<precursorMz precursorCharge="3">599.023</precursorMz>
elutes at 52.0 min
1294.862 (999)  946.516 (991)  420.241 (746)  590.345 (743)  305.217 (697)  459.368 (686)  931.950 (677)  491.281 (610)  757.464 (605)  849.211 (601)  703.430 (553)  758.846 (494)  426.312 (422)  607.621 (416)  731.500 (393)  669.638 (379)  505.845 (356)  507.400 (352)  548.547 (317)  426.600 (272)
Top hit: [+304.2071]-DAVIQDLERK[+304.2071] (firm, 98%)
PTMs: a TMTpro tag on the N-terminus and a TMTpro tag on K10
Intensity explained: 32%
Bonds covered: 5 of 9
Interpreted peaks:
1294.862 (999)(unknown)  946.516 (991)(b(6))  420.241 (746)(b(1))  590.345 (743)(b(3))  305.217 (697)(unknown)  459.368 (686)(unknown)  931.950 (677)(unknown)  491.281 (610)(b(2))  757.464 (605)(unknown)  849.211 (601)(unknown)  703.430 (553)(b(4))  758.846 (494)(unknown)  426.312 (422)(unknown)  607.621 (416)(unknown)  731.500 (393)(unknown)  669.638 (379)(unknown)  505.845 (356)(unknown)  507.400 (352)(unknown)  548.547 (317)(unknown)  426.600 (272)(unknown)

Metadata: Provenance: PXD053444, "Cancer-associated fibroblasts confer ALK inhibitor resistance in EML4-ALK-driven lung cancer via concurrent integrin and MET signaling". This sample is of Homo sapiens origin. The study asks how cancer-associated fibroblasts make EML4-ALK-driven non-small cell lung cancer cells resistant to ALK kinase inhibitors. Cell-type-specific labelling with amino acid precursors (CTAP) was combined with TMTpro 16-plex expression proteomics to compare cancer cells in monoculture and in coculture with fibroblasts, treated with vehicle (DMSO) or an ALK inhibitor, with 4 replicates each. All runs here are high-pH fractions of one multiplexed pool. Sample conditions: run type: fraction series; extract: whole proteome (no phospho-enrichment); tmt channels: vehicle (DMSO) or ALK inhibitor (AL1), monoculture or coculture with fibroblasts, 4 replicates each; fraction: 11. Cleaved with trypsin. The instrument was Q Exactive.